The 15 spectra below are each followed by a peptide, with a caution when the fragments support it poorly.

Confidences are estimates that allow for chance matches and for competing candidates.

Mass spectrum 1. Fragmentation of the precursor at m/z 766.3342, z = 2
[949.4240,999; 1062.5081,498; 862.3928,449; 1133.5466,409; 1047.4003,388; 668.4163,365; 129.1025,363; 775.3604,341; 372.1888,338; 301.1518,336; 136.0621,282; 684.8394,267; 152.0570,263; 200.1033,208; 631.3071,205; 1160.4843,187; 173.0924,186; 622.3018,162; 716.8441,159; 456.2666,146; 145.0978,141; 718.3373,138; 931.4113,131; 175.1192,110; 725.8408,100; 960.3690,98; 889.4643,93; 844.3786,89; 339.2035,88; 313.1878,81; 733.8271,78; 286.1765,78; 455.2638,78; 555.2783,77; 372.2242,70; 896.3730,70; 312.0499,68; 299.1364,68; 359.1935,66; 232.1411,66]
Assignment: TAQALSSGSGSQET(+79.97)K (tentative); alternatively TAQALSSGSGS(+79.97)QETK (speculative); alternatively TAQALSSGS(+79.97)GSQETK (speculative)
The site of the modification is ambiguous.
Interpreted peaks (best match):
| m/z | ion |
|---|---|
| 129.1025 | y1-18 |
| 145.0978 | a2 |
| 173.0924 | b2 |
| 200.1033 | AQ internal |
| 301.1518 | b3 |
| 313.1878 | QAL internal |
| 359.1935 | y3-98 |
| 372.1888 | b4 |
| 555.2783 | b6-17 |
| 631.3071 | y6-98 |
| 718.3373 | y7-98 |
| 775.3604 | y8-98 |
| 862.3928 | y9-98 |
| 949.4240 | y10-98 |
| 960.3690 | y9 |
| 1047.4003 | y10 |
| 1062.5081 | y11-98 |
| 1133.5466 | y12-98 |
| 1160.4843 | y11 |

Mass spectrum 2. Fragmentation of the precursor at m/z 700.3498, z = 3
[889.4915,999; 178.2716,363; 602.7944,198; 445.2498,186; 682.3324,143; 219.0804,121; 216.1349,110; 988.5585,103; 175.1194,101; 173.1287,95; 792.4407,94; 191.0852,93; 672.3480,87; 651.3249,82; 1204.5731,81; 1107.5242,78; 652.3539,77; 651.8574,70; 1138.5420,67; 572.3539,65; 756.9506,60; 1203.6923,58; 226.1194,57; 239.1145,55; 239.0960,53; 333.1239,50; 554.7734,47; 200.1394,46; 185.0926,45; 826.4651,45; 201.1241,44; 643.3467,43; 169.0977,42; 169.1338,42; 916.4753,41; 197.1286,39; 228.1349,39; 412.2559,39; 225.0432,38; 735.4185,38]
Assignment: M(+15.99)ANSS(+79.97)PVLSKVPGYGLQVR (fair); alternatively M(+15.99)ANS(+79.97)SPVLSKVPGYGLQVR (speculative)
The site of the modification is ambiguous.
Interpreted peaks (best match):
| m/z | ion |
|---|---|
| 169.1338 | PV-28 internal |
| 173.1287 | LS-28 internal |
| 175.1194 | y1 |
| 191.0852 | a2 |
| 197.1286 | PV internal |
| 200.1394 | QV-28 internal |
| 201.1241 | LS internal |
| 216.1349 | SK internal |
| 219.0804 | b2 |
| 228.1349 | QV internal |
| 333.1239 | b3 |
| 412.2559 | SKVP internal |
| 445.2498 | y8(2+) |
| 572.3539 | y5 |
| 735.4185 | y6 |
| 756.9506 | y14(2+) |
| 792.4407 | y7 |
| 889.4915 | y8 |
| 988.5585 | y9 |
| 1203.6923 | y11 |

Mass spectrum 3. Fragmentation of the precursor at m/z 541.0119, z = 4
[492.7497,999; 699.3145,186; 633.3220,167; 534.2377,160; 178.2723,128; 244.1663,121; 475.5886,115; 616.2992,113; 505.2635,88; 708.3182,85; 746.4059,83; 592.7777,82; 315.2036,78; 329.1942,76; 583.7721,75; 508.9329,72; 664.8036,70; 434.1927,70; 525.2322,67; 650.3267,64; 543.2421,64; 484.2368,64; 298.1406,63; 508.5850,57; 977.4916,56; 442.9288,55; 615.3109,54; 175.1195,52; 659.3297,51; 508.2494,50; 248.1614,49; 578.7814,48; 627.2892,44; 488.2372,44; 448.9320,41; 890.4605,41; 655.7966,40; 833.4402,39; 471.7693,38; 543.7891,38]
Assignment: KRRSTDSS(+79.97)SVSGSLQQETK (speculative); alternatively KRRSTDS(+79.97)SSVSGSLQQETK (speculative); alternatively KRRSTDSSS(+79.97)VSGSLQQETK (speculative); alternatively KRRS(+79.97)TDSSSVSGSLQQETK (speculative)
The site of the modification is ambiguous.
Interpreted peaks (best match):
| m/z | ion |
|---|---|
| 248.1614 | y2 |
| 488.2372 | y4-17 |
| 505.2635 | y4 |
| 534.2377 | b9-18(2+) |
| 543.2421 | b9(2+) |
| 543.7891 | b10-98(2+) |
| 583.7721 | b10-18(2+) |
| 592.7777 | b10(2+) |
| 615.3109 | y5-18 |
| 616.2992 | y5-17 |
| 627.2892 | b11-18(2+) |
| 633.3220 | y5 |
| 655.7966 | b12-18(2+) |
| 659.3297 | b13-98(2+) |
| 664.8036 | b12(2+) |
| 699.3145 | b13-18(2+) |
| 708.3182 | b13(2+) |
| 746.4059 | y6 |
| 833.4402 | y7 |
| 890.4605 | y8 |
| 977.4916 | y9 |

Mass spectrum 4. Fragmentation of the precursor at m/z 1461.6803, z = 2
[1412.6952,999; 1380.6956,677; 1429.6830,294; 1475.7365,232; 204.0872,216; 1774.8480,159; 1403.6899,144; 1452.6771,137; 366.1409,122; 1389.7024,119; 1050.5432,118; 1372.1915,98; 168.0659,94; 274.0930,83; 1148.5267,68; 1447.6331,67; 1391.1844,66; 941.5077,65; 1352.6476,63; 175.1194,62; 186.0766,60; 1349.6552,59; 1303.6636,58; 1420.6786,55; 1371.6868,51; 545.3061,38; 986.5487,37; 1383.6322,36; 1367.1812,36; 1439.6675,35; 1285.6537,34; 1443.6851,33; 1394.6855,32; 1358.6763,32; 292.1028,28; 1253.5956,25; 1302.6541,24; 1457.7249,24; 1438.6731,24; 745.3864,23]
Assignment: unknown

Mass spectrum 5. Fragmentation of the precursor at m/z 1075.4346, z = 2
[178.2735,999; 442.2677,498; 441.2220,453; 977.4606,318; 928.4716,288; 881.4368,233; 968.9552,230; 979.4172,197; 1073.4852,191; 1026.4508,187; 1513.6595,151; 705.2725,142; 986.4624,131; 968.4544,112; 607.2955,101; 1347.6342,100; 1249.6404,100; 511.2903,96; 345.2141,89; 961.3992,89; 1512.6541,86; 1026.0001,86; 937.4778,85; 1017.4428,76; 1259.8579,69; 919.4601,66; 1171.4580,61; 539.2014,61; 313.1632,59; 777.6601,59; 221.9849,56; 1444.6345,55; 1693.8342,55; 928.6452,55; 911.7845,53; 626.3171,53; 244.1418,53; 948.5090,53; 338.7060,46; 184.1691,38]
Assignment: RSS(+79.97)QPS(+79.97)PTAVPASDS(+79.97)PPTK (fair); alternatively RS(+79.97)SQPS(+79.97)PTAVPASDS(+79.97)PPTK (speculative)
The site of the modification is ambiguous.
Interpreted peaks (best match):
| m/z | ion |
|---|---|
| 244.1418 | b2 |
| 313.1632 | b3-98 |
| 345.2141 | y3 |
| 441.2220 | b4-98 |
| 442.2677 | y4 |
| 511.2903 | y5-98 |
| 539.2014 | b4 |
| 626.3171 | y6-98 |
| 705.2725 | b6-98 |
| 881.4368 | y9-98 |
| 961.3992 | y9-18 |
| 979.4172 | y9 |
| 1026.4508 | prec-98(2+) |
| 1073.4852 | b10-98 |
| 1171.4580 | b10 |
| 1249.6404 | y13-98 |
| 1347.6342 | y13 |

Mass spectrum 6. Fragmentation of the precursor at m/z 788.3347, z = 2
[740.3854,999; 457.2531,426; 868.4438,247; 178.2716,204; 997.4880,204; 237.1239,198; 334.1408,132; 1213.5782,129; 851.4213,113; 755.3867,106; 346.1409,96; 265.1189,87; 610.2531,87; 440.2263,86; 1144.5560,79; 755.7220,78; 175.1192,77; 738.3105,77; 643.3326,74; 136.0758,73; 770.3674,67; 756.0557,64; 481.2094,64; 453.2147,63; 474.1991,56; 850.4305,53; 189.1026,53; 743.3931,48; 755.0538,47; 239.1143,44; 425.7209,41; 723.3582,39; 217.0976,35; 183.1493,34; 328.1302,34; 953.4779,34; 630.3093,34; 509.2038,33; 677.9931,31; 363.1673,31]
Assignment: TYS(+79.97)FEQPWPNAR (firm)
Interpreted peaks:
| m/z | ion |
|---|---|
| 136.0758 | imm. Y |
| 175.1192 | y1 |
| 237.1239 | a2 |
| 265.1189 | b2 |
| 334.1408 | b3-98 |
| 440.2263 | y4-17 |
| 457.2531 | y4 |
| 481.2094 | b4-98 |
| 610.2531 | b5-98 |
| 643.3326 | y5 |
| 723.3582 | y6-17 |
| 738.3105 | b6-98 |
| 740.3854 | y6 |
| 851.4213 | y7-17 |
| 868.4438 | y7 |
| 997.4880 | y8 |
| 1144.5560 | y9 |
| 1213.5782 | y10-98 |

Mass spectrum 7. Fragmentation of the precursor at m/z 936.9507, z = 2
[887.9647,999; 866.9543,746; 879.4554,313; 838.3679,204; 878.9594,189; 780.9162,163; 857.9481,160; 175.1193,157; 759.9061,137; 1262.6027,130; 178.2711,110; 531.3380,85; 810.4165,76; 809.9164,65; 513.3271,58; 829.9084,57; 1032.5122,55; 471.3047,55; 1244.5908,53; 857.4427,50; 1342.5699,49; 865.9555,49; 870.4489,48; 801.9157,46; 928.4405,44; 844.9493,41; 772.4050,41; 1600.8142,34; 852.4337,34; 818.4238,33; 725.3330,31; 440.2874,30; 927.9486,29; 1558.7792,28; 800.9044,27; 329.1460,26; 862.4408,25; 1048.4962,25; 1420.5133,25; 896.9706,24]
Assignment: unknown

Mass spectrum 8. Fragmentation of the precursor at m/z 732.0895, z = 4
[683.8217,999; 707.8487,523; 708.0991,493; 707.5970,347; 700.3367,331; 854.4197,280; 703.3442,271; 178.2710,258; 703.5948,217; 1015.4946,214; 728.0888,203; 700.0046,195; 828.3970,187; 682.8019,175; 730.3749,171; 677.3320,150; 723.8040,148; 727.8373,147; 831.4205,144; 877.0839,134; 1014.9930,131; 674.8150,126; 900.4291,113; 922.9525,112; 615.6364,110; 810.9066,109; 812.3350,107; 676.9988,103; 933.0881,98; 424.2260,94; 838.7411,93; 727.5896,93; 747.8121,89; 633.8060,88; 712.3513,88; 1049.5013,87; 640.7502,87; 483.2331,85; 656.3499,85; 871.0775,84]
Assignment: unassigned

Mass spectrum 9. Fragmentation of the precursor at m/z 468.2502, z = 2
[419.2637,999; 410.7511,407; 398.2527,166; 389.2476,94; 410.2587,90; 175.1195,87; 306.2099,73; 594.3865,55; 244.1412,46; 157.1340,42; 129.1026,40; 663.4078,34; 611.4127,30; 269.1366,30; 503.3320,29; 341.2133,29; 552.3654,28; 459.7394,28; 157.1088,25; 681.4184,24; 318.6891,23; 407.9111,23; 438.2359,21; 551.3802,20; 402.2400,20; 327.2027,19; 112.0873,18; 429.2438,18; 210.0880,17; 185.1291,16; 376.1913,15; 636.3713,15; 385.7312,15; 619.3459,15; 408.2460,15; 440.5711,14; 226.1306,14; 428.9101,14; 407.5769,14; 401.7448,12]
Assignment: RALPRS(+79.97)R (firm)
Interpreted peaks:
| m/z | ion |
|---|---|
| 112.0873 | imm. R-17 |
| 157.1088 | y1-18 |
| 157.1340 | AL-28 internal |
| 175.1195 | y1 |
| 185.1291 | AL internal |
| 244.1412 | y2-98 |
| 341.2133 | y6-98(2+) |
| 419.2637 | prec-98(2+) |
| 459.7394 | prec-17(2+) |
| 594.3865 | b5 |
| 663.4078 | b6-98 |
| 681.4184 | y6-98 |

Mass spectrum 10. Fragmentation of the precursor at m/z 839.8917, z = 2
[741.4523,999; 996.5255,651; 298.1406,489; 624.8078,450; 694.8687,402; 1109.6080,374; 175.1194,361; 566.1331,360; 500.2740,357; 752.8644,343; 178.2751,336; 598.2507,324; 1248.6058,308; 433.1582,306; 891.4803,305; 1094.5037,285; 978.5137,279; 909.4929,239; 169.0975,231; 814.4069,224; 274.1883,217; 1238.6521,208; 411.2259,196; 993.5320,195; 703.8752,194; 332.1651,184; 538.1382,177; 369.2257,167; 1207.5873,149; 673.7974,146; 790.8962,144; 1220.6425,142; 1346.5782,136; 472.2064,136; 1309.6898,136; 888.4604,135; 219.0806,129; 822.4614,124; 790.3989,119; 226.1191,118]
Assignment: SSPAELSSSS(+79.97)QHLLR (tentative); alternatively SSPAELSSS(+79.97)SQHLLR (speculative)
The site of the modification is ambiguous.
Interpreted peaks (best match):
| m/z | ion |
|---|---|
| 175.1194 | y1 |
| 298.1406 | PAE internal |
| 411.2259 | PAEL internal |
| 472.2064 | b5 |
| 822.4614 | y7-98 |
| 909.4929 | y8-98 |
| 996.5255 | y9-98 |
| 1094.5037 | y9 |
| 1109.6080 | y10-98 |
| 1207.5873 | y10 |
| 1238.6521 | y11-98 |
| 1309.6898 | y12-98 |

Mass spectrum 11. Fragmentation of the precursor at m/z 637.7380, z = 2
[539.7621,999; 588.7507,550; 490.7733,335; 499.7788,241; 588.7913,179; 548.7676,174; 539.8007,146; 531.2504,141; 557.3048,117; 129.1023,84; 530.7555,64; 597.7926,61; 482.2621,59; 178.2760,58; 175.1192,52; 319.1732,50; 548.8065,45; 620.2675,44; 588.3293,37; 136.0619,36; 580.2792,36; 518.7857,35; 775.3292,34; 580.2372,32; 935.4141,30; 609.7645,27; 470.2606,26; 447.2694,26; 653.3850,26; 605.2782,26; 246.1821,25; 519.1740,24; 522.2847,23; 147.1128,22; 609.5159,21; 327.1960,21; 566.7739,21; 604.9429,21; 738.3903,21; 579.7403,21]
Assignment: unidentified

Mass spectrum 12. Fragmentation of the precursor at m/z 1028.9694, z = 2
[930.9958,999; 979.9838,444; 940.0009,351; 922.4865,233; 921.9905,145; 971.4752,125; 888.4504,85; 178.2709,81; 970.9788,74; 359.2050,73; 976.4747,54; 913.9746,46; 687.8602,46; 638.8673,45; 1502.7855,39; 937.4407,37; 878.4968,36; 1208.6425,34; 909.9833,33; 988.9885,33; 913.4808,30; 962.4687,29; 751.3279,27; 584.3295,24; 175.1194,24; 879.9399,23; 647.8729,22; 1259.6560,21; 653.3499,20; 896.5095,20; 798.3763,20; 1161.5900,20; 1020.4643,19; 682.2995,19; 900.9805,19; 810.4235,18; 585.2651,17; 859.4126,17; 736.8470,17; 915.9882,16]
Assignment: IQNNDNVGKPKS(+79.97)RS(+79.97)PSR (good)
Interpreted peaks:
| m/z | ion |
|---|---|
| 175.1194 | y1 |
| 359.2050 | y3 |
| 584.3295 | y5-98 |
| 585.2651 | b5 |
| 682.2995 | y5 |
| 687.8602 | y12-98(2+) |
| 736.8470 | y12(2+) |
| 751.3279 | y6-98 |
| 798.3763 | b7 |
| 859.4126 | y15-98(2+) |
| 976.4747 | y8-98 |
| 979.9838 | prec-98(2+) |
| 1020.4643 | prec-17(2+) |
| 1161.5900 | y10-98 |
| 1208.6425 | b11 |

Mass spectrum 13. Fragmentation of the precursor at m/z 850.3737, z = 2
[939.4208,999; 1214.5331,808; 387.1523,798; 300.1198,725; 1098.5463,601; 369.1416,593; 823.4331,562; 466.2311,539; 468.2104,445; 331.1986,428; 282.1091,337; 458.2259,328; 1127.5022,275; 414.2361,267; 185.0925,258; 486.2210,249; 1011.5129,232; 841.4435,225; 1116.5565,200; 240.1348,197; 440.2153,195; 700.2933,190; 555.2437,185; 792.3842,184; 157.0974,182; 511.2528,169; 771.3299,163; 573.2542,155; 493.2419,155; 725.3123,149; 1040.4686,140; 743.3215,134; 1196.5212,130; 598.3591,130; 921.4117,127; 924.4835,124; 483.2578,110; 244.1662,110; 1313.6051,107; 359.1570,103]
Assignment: PSDSVSSTPAATST(+79.97)PSK (good); alternatively PSDSVSSTPAATS(+79.97)TPSK (speculative)
The site of the modification is ambiguous.
Interpreted peaks (best match):
| m/z | ion |
|---|---|
| 157.0974 | a2 |
| 185.0925 | b2 |
| 240.1348 | PAA internal |
| 282.1091 | b3-18 |
| 300.1198 | b3 |
| 331.1986 | y3 |
| 359.1570 | a4 |
| 369.1416 | b4-18 |
| 387.1523 | b4 |
| 414.2361 | y4-98 |
| 458.2259 | a5 |
| 468.2104 | b5-18 |
| 486.2210 | b5 |
| 555.2437 | b6-18 |
| 573.2542 | b6 |
| 700.2933 | y6 |
| 743.3215 | b8-18 |
| 771.3299 | y7 |
| 841.4435 | y9-98 |
| 921.4117 | y9-18 |
| 939.4208 | y9 |
| 1040.4686 | y10 |
| 1116.5565 | y12-98 |
| 1127.5022 | y11 |
| 1196.5212 | y12-18 |
| 1214.5331 | y12 |
| 1313.6051 | y13 |

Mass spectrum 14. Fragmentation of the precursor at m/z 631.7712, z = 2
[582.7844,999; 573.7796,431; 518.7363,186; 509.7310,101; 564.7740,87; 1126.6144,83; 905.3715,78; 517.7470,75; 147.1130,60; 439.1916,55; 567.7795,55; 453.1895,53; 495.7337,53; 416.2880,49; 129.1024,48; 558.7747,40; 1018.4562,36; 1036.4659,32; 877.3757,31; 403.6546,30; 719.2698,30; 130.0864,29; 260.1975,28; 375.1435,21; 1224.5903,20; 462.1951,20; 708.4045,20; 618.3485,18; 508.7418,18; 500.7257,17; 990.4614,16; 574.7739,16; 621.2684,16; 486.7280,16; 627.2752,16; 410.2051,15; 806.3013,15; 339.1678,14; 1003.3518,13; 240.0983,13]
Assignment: DELWS(+79.97)EYLK (fair); alternatively DELWSEY(+79.97)LK (speculative)
The site of the modification is ambiguous.
Interpreted peaks (best match):
| m/z | ion |
|---|---|
| 129.1024 | y1-18 |
| 130.0864 | y1-17 |
| 147.1130 | y1 |
| 260.1975 | y2 |
| 453.1895 | y6(2+) |
| 500.7257 | y7-18(2+) |
| 509.7310 | y7(2+) |
| 582.7844 | prec-98(2+) |
| 905.3715 | y6 |
| 1018.4562 | y7 |

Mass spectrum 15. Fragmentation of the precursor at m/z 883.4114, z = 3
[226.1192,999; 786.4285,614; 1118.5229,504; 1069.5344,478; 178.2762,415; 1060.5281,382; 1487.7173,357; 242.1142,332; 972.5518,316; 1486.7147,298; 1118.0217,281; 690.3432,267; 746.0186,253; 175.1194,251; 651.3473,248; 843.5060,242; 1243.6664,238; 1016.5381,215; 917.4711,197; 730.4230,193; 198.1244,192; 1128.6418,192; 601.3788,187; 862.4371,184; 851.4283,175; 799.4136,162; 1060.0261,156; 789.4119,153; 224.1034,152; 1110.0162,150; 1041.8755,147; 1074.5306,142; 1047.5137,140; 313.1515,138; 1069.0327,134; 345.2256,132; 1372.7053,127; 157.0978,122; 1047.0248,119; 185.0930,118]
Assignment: no reliable match

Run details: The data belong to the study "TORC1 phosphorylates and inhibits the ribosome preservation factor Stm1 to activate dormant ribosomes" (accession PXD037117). The study covers Saccharomyces cerevisiae and Homo sapiens. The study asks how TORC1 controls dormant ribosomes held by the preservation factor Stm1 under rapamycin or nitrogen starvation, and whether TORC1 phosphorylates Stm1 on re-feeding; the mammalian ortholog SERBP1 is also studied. The mass spectrometer was Orbitrap Fusion Lumos.